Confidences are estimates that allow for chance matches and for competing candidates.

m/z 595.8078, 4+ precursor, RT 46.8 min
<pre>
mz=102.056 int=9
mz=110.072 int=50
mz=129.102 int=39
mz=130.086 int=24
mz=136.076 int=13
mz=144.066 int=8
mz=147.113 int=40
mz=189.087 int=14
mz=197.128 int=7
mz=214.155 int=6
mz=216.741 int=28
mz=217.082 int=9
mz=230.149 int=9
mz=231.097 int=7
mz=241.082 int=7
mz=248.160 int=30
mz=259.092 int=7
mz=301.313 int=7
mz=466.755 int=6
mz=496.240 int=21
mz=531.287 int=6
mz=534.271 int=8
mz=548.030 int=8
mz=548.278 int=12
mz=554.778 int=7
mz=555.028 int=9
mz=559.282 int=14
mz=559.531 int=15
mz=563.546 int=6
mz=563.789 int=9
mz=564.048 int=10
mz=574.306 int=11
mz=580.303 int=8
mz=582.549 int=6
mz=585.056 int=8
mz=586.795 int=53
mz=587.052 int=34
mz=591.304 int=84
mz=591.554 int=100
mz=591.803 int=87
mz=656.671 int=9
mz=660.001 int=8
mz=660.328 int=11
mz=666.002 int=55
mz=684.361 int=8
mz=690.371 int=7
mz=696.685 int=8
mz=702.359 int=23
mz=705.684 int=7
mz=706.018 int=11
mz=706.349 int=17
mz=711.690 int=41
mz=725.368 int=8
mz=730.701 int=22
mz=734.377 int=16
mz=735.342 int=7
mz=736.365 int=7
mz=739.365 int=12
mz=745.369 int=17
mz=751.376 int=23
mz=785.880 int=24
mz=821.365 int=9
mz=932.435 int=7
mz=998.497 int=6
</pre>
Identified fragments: 147.11 (y1 +K); 248.16 (y2 +T); 684.36 (y6); 531.29 (y18++++); 563.55 (y19++++ +E); 259.09 (b2 +EE); 496.24 (b12+++); 998.50 (b17++); 666.00 (b17+++); 711.69 (b18+++ +H); 745.37 (b19+++ +T); 129.10 (y1-H2O); 130.09 (y1-NH3); 230.15 (y2-H2O); 241.08 (b2-H2O); 735.34 (b12-NH3++); 102.06 (a1); 231.10 (a2); 591.30 (p-H2O++++); 591.55 (p-NH3++++); 110.07 (Imm-H); 591.80 (p-NH3++++ M+1)
Proposed peptide: EEEERRIAEMGRPILGEHTK
Reliability: highly likely
Elemental formula: C99H166N32O34S
Calculated monoisotopic mass: 2379.1965 Da
Precursor error: +2.4 ppm
Explained intensity: 55%
Cleavages seen: 7 of 19
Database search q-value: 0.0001
Neutral mass: 2379.202 Da

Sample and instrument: Sample source (organism): Mus musculus. Experimental condition: strain: C57BL/10J; extract: SDS lysate, MED FASP LysC and trypsin digest. Peptides were produced with trypsin as the protease. Spectra from Q Exactive HF, fragmentation method HCD.